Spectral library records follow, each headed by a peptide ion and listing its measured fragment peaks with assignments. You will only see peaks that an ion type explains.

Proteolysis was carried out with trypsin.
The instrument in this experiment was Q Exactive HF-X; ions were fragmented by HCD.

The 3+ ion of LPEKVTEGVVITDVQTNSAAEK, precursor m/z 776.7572
[129.104, 15] (y1-H2O)
[147.115, 25] (y1)
[276.158, 13] (y2)
[347.197, 17] (y3)
[477.274, 19] (b9²⁺)
[526.810, 29] (b10²⁺)
[619.307, 58] (y6)
[691.398, 16] (b13²⁺)
[720.361, 41] (y7)
[831.396, 16] (y8-NH3)
[848.423, 45] (y8)
[947.493, 25] (y9)
[953.544, 53] (b9)
[1052.615, 50] (b10)
[1062.520, 35] (y10)
[1163.560, 100] (y11)
[1276.642, 22] (y12)
Probability correct: 99%